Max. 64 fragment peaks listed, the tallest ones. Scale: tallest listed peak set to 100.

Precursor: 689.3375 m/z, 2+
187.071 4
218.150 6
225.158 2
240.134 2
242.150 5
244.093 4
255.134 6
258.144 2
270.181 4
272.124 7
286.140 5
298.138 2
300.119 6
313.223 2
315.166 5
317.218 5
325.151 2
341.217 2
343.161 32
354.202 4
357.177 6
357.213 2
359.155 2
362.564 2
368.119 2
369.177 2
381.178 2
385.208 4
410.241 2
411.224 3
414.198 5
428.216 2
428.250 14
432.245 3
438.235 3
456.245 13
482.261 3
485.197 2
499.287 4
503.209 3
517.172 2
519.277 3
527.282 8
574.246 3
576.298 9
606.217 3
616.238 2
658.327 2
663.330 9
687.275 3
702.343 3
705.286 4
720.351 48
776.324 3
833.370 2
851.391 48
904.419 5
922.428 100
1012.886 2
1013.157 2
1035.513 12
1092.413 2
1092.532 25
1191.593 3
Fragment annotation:
218.150: y_2 +AK
317.218: y_3 +V
432.245: y_4 +D
519.277: y_5 +S
576.298: y_6 +G
663.330: y_7 +S
720.351: y_8 +G
851.391: y_9 +M
922.428: y_10 +A
1035.513: y_11 +I
1092.532: y_12 +G
1191.593: y_13 +V
187.071: b_2 +AD
286.140: b_3 +V
343.161: b_4 +G
456.245: b_5 +I
527.282: b_6 +A
658.327: b_7 +M
702.343: y_8-H2O
904.419: y_10-H2O
325.151: b_4-H2O
438.235: b_5-H2O
258.144: a_3
315.166: a_4
428.250: a_5
499.287: a_6
242.150: GIA internal
270.181: VGI internal
272.124: DVG internal
341.217: VGIA internal
359.155: GSDV internal
385.208: DVGI internal
Best match: ADVGIAMGSGSDVAK
Confidence: 99%
Competing matches: none
Formula: C56H96N16O22S
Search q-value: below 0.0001
Protein match: P-type Na(+) transporter (CTHT_0030720, G0S451)
Residues: 792-806
Protein's organism: Chaetomium thermophilum

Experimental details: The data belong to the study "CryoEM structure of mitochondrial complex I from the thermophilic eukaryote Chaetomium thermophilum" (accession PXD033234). Source species: Thermochaetoides thermophila. Sample details: material: purified mitochondrial complex I. Digestion: trypsin. Recorded with HCD fragmentation (instrument: Orbitrap Fusion Lumos).